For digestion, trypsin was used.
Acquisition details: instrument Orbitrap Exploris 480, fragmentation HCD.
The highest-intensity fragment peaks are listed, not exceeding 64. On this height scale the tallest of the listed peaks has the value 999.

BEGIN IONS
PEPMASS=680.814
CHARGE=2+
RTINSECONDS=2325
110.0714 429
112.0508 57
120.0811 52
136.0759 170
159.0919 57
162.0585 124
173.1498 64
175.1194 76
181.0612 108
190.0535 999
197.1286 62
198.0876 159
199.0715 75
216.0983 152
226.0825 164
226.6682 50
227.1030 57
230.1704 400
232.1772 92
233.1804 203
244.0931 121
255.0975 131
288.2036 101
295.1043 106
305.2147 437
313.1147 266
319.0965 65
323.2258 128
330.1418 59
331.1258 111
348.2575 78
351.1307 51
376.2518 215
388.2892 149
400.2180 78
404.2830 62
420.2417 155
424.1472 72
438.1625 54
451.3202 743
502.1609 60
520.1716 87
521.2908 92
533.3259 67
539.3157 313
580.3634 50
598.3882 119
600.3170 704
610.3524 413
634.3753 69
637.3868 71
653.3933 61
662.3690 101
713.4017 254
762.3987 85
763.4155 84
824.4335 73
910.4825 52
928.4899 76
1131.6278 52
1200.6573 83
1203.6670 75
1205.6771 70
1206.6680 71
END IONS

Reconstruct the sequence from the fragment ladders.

Precursor neutral mass is 1359.613 Da (m/z 680.814, charge state 2+).

y series, read from the C-terminus, starting from water plus a proton (19.018):
y1 451.3202: +432.3024 = K(+304.21)
y2 600.3170: +148.9968 = C(+45.99)
y3 713.4017: +113.0847 = L/I
y5 928.4899: +215.0882 = a gap consistent with N + T, or Q + S
From the last y ion to the whole peptide (MH+): 432.13 = a gap of unknown composition

b ladder from the N-terminus, baseline proton = 1.007:
b1 190.0535: +189.0462 = M(+15.99) with the terminal +42.01
b2 319.0965: +129.0430 = E
b4 520.1716: +201.0751 = a gap consistent with N + S

Across the two ladders, b 319.0965 to the complement of y 928.4899: 114.04 = N
Across the two ladders, b 520.1716 to the complement of y 928.4899: 87.03 = S
Across the two ladders, b 520.1716 to the complement of y 713.4017: 128.05 = Q

Peptide: [Acetyl]-M[Oxidation]ENSQLC[Methylthio]K[TMTpro] | calculated mass: 1359.616 Da. Telling L from I takes more than these masses.

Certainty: very high, 99%
Ion assignments:
| m/z | ion |
|---|---|
| 162.06 | a1 |
| 190.05 | b1 |
| 255.10 | b2-CH4SO |
| 305.21 | whole tag |
| 313.11 | internal-ENS-H2O |
| 319.10 | b2 |
| 330.14 | internal-NSQ |
| 331.13 | internal-ENS |
| 451.32 | y1 |
| 502.16 | b4-H2O |
| 520.17 | b4 |
| 600.32 | y2 |
| 713.40 | y3 |
| 824.43 | y4-NH3 |
| 910.48 | y5-H2O |
| 928.49 | y5 |